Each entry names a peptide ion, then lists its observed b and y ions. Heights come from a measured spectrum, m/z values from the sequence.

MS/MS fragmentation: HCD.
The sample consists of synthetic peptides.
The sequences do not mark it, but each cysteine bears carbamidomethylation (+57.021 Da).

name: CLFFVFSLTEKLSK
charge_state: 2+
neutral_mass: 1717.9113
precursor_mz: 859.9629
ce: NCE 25
peaks:
  147.113: 14  # y1
  234.145: 14  # y2
  274.122: 56  # b2
  347.229: 16  # y3
  421.190: 58  # b3
  475.324: 12  # y4
  568.259: 36  # b4
  667.327: 30  # b5
  786.910: 16  # b13²⁺
  814.396: 13  # b6
  905.530: 32  # y8
  1052.599: 100  # y9
  1151.667: 62  # y10
  1298.735: 64  # y11
  1372.697: 13  # b11
  1445.804: 55  # y12

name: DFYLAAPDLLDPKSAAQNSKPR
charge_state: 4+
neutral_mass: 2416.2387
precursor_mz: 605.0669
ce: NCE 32
peaks:
  175.119: 9  # y1
  201.119: 14  # y5³⁺
  263.103: 43  # b2
  272.172: 11  # y2
  426.166: 29  # b3
  479.757: 6  # y9²⁺
  487.299: 4  # y4
  508.955: 5  # y14³⁺
  539.250: 5  # b4
  543.804: 4  # y10²⁺
  547.297: 4  # y15³⁺
  579.648: 87  # y16³⁺
  592.331: 100  # y11²⁺
  601.342: 7  # y5
  603.327: 16  # y17³⁺
  610.287: 3  # b5
  649.844: 15  # y12²⁺
  706.386: 23  # y13²⁺
  729.400: 6  # y6
  762.928: 26  # y14²⁺
  800.437: 7  # y7
  820.442: 32  # y15²⁺
  868.968: 54  # y16²⁺
  871.474: 7  # y8
  904.487: 13  # y17²⁺
  940.005: 18  # y18²⁺
  958.506: 14  # y9
  1183.654: 20  # y11
  1298.681: 3  # y12

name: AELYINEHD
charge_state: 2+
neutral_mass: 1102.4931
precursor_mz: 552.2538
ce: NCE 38
peaks:
  201.087: 100  # b2
  271.104: 90  # y2
  314.171: 18  # b3
  400.146: 20  # y3
  514.189: 45  # y4
  627.273: 42  # y5
  790.337: 32  # y6
  903.421: 13  # y7

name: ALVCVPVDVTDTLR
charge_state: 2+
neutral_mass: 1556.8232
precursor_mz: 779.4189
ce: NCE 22
peaks:
  185.128: 7  # b2
  284.197: 7  # b3
  444.228: 16  # b4
  508.275: 4  # y9²⁺
  543.296: 29  # b5
  557.809: 2  # y10²⁺
  605.325: 2  # y5
  637.824: 6  # y11²⁺
  687.358: 10  # y12²⁺
  704.394: 2  # y6
  819.421: 3  # y7
  918.489: 1  # y8
  1015.542: 100  # y9
  1114.610: 11  # y10
  1274.641: 12  # y11
  1373.709: 2  # y12

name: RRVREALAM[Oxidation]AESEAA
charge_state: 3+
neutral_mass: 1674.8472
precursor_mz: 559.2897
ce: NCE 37
peaks:
  157.108: 5  # b2²⁺
  161.092: 100  # y2
  284.693: 14  # b4²⁺
  349.214: 5  # b5²⁺
  384.733: 4  # b6²⁺
  441.275: 5  # b7²⁺
  476.794: 24  # b8²⁺
  550.311: 50  # b9²⁺
  568.379: 5  # b4
  585.830: 54  # b10²⁺
  650.351: 71  # b11²⁺
  693.867: 28  # b12²⁺
  758.388: 74  # b13²⁺
  793.907: 12  # b14²⁺

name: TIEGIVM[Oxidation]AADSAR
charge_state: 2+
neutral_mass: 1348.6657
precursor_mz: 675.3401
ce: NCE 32
peaks:
  175.119: 14  # y1
  215.139: 100  # b2
  246.156: 5  # y2
  333.188: 41  # y3
  344.182: 16  # b3
  369.166: 6  # y7²⁺
  401.203: 44  # b4
  418.700: 21  # y8²⁺
  448.215: 23  # y4
  475.242: 2  # y9²⁺
  514.287: 8  # b5
  519.252: 33  # y5
  590.289: 69  # y6
  613.356: 2  # b6
  737.325: 79  # y7
  836.393: 96  # y8
  949.477: 12  # y9
  1006.499: 49  # y10
  1135.541: 65  # y11